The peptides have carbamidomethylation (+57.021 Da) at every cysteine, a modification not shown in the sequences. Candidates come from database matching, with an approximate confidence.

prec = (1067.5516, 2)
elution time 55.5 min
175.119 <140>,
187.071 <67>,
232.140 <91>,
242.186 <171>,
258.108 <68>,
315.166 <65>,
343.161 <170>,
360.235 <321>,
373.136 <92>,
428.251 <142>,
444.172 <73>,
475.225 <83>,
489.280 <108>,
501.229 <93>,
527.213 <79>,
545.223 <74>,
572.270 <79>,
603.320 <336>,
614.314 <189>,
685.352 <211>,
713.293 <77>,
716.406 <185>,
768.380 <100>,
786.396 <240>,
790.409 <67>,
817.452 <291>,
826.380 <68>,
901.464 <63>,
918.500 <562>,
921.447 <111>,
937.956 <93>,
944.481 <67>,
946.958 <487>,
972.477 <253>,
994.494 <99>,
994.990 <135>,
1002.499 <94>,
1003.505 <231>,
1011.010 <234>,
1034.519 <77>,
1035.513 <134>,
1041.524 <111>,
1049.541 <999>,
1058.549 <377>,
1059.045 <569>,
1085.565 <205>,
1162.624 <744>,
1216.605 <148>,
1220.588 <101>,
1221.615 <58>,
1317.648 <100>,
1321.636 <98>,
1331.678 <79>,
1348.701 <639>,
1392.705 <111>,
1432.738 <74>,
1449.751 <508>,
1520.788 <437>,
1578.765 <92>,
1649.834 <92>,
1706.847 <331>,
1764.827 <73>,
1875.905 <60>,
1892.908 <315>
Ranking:
1) LKGEGEATWLMTTINEGRK | 99%
Molecular formula: C92H152N26O30S; Calculated monoisotopic mass: 2133.0888 Da; Explained intensity: 80%; Bond coverage: 16 of 18; From protein: Carbon monoxide dehydrogenase/acetyl-CoA synthase subunit beta (P27989); Protein's organism: Moorella thermoacetica; Order taken from the database: G3-E4, G17-R18
Peak annotations: 187.071 internal GE | 242.186 b2 | 258.108 internal GEA | 315.166 internal KGE | 360.235 y3 | 373.136 internal GEGE | 428.251 b4 | 489.280 y4 | 603.320 y5 | 614.314 b6 | 685.352 b7 | 716.406 y6 | 786.396 b8 | 817.452 y7 | 918.500 y8 | 937.956 y17-18^2 | 944.481 a9 | 946.958 y17^2 | 972.477 b9 | 994.494 b18^2 | 994.990 b18^2+i | 1002.499 y18-17^2 | 1011.010 y18^2 | 1049.541 y9 | 1058.549 precursor-18^2 | 1059.045 precursor-17^2 | 1085.565 b10 | 1162.624 y10 | 1216.605 b11 | 1317.648 b12 | 1331.678 y11-17 | 1348.701 y11 | 1449.751 y12 | 1520.788 y13 | 1649.834 y14 | 1706.847 y15 | 1875.905 y17-17 | 1892.908 y17

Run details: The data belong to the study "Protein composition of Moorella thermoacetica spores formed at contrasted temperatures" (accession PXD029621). This sample is of Moorella thermoacetica ATCC 39073 origin. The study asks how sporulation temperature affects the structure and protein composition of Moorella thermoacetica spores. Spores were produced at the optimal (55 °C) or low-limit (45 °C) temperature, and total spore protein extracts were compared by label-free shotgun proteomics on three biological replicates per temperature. Experimental condition: strain: ATCC 39073; material: spores; treatment: sporulation at 55 °C; medium: meat liver agar; extract: total spore protein extract. Protease used: trypsin. Instrument: Exactive Plus; fragmentation: HCD.